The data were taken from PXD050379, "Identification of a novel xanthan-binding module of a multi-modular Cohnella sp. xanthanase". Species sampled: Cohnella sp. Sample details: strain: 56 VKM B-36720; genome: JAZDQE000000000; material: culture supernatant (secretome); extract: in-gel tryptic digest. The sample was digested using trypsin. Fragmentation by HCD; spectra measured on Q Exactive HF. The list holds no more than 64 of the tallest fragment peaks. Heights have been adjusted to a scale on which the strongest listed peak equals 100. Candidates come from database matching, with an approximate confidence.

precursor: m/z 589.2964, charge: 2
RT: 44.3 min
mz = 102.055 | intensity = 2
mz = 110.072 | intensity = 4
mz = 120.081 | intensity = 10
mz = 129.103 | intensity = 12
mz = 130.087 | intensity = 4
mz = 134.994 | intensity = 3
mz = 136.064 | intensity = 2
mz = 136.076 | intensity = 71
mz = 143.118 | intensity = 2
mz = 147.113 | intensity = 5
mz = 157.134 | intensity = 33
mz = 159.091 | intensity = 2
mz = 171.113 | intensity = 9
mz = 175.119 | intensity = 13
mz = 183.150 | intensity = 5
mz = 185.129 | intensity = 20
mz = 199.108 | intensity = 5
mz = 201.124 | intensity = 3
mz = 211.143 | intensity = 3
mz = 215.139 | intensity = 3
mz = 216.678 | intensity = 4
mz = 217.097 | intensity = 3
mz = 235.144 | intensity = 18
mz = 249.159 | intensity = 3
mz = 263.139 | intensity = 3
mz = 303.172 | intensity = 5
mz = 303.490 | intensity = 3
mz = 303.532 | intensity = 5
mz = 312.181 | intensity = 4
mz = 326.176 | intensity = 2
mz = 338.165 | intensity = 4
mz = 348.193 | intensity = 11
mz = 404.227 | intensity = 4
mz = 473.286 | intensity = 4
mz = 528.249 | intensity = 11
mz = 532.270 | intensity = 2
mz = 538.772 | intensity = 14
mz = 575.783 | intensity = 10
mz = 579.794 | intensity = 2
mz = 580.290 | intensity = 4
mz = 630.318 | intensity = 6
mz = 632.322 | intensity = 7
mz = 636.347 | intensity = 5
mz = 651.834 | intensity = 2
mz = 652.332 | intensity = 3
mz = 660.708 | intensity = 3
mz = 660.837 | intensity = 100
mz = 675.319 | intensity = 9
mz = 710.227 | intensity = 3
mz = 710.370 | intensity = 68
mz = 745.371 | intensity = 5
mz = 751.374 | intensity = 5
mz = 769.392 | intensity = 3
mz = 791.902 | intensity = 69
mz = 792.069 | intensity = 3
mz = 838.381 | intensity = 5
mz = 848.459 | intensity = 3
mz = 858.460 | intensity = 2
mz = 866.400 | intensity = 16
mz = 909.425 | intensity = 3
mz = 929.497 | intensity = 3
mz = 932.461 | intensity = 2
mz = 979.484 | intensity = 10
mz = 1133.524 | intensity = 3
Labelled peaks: imm(Y) = 136.076, a2 = 171.113, y1 = 175.119, b2 = 199.108, y4 = 473.286, y9++ = 538.772, p-H2O++ = 580.290, y5 = 636.347, y6 = 751.374, y7 = 866.400, y8 = 979.484
Best hit: TPLDDYANIR (firm)
Modifications: none; Formula: C51H80N14O18; Monoisotopic mass: 1176.5775 Da; Matched intensity: 23%; Bonds covered: 7 of 9; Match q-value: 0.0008
Probable second peptide in the scan: SGLTKEEIAYFSEHR/3 at m/z 589.63, with y4 = 528.249, y5 = 675.319, b7 = 745.371, y6 = 838.381, b8 = 858.460, y7 = 909.425, b9 = 929.497